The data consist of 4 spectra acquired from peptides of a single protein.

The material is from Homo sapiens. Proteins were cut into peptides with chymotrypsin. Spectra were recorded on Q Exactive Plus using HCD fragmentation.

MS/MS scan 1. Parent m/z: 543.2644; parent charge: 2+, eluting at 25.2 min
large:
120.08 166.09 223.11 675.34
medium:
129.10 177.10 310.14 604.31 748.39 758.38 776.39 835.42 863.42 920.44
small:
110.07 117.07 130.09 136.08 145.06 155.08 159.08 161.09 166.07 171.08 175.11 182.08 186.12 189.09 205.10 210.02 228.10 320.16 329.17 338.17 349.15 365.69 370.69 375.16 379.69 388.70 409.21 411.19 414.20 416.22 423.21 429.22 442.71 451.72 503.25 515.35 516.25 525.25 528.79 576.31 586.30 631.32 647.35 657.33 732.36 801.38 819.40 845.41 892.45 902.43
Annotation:
y1 +F 166.09
y2 +G 223.11
y3 +S 310.14
y4 +T 411.19
b4 416.22
b5 +S 503.25
b6 +T 604.31
b7 +A 675.34
b7 2+ 338.17
b8 +T 776.39
b8 2+ 388.70
b9 +S 863.42
b10 +G 920.44
y2-H2O 205.10
b6-H2O 586.30
b7-H2O 657.33
b7-H2O 2+ 329.17
b8-H2O 758.38
b8-H2O 2+ 379.69
b9-H2O 845.41
b9-H2O 2+ 423.21
b10-H2O 902.43
b10-H2O 2+ 451.72
a6 576.31
a7 647.35
a8 748.39
a9 835.42
a10 892.45
internal SG-CO 117.07
internal SG 145.06
internal TS-CO 161.09
internal TS-H2O 171.08
internal TS 189.09
F immonium 120.08
Peptide call: SRATSTATSGF
Chance of being right: 0.99

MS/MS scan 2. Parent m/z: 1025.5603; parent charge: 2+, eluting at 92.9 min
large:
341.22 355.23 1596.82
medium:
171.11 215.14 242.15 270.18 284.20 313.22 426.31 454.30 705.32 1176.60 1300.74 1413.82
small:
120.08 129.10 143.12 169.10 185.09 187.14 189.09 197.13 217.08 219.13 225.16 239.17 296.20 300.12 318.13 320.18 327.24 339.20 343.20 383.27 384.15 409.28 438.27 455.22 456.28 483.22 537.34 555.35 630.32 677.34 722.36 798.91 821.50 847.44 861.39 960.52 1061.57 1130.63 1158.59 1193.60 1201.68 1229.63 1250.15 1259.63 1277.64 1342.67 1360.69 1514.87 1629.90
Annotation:
y2 +SL 219.13
y3 +T 320.18
y12 1229.63
y15 +PNR 1596.82
y15 2+ 798.91
b2 +VA 171.11
b3 +V 270.18
b4 +A 341.22
b5 +I 454.30
b8 +PNR 821.50
b11 +PPD 1130.63
b12 +A 1201.68
b13 +V 1300.74
b14 +L 1413.82
b15 +T 1514.87
b16 +D 1629.90
a2 143.12
a4 313.22
a5 426.31
internal LT-CO 187.14
internal TS 189.09
internal LT-H2O 197.13
internal LT 215.14
internal TD 217.08
internal AVA 242.15
internal VAI 284.20
internal TDT-H2O 300.12
internal TDT 318.13
internal AVAI 355.23
internal PNRPPD 677.34
Peptide call: VAVAIPNRPPDAVLTDTTSL
Chance of being right: 0.99

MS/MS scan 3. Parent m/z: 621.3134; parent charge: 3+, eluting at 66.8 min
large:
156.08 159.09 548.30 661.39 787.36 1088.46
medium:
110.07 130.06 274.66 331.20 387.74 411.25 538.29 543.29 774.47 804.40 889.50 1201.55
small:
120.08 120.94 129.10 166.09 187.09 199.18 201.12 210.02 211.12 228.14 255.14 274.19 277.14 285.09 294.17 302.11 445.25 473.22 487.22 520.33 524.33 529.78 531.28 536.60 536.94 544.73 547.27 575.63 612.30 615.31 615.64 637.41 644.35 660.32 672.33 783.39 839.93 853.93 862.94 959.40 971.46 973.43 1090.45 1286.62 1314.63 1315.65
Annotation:
y1 +H 156.08
y2 +V 255.14
y3 +R 411.25
y4 +H 548.30
y4 2+ 274.66
y5 +I 661.39
y5 2+ 331.20
y6 +I 774.47
y6 2+ 387.74
y7 +D 889.50
y7 2+ 445.25
y8 2+ +W 538.29
y10 2+ +ED 660.32
b2 +AR 228.14
b5 +ISD 543.29
b6 +E 672.33
b7 +D 787.36
b8 +W 973.43
b8 2+ 487.22
b9 +D 1088.46
b9 2+ 544.73
b10 +I 1201.55
b11 +I 1314.63
b13 2+ +HR 804.40
b14 2+ +V 853.93
y4-NH3 531.28
y8-NH3 2+ 529.78
b2-NH3 211.12
precursor-H2O 3+ 615.31
precursor-NH3 3+ 615.64
internal IS 201.12
internal HR 294.17
internal DW 302.11
internal IIHR 520.33
H immonium 110.07
W immonium 159.09
Peptide call: ARISDEDWDIIHRVH
Chance of being right: 0.99

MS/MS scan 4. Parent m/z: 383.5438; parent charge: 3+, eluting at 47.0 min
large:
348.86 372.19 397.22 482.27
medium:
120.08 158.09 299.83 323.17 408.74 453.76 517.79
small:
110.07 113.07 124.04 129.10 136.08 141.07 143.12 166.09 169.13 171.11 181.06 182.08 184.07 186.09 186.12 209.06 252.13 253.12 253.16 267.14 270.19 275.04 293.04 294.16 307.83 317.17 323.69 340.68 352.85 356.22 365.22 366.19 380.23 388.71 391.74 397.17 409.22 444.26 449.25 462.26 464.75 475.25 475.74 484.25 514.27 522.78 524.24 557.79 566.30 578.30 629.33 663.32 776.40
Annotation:
y1 +F 166.09
y2 +S 253.12
y3 +R 409.22
y4 +D 524.24
y5 2+ +R 340.68
y6 2+ +L 397.22
y7 2+ +I 453.76
y8 2+ +G 482.27
y9 2+ +A 517.79
b2 +NA 186.09
y5-NH3 663.32
y6-NH3 776.40
y6-NH3 2+ 388.71
a2 158.09
F immonium 120.08
Peptide call: NAGILRDRSF
Chance of being right: 0.99

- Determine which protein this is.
  Peroxisomal multifunctional enzyme type 2 (HSD17B4, P51659).

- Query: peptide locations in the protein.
  NAGILRDRSF (99-108), ARISDEDWDIIHRVH (109-123), SRATSTATSGF (314-324), VAVAIPNRPPDAVLTDTTSL (480-499).

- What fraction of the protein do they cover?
  8% of the protein: 56 of 736 residues.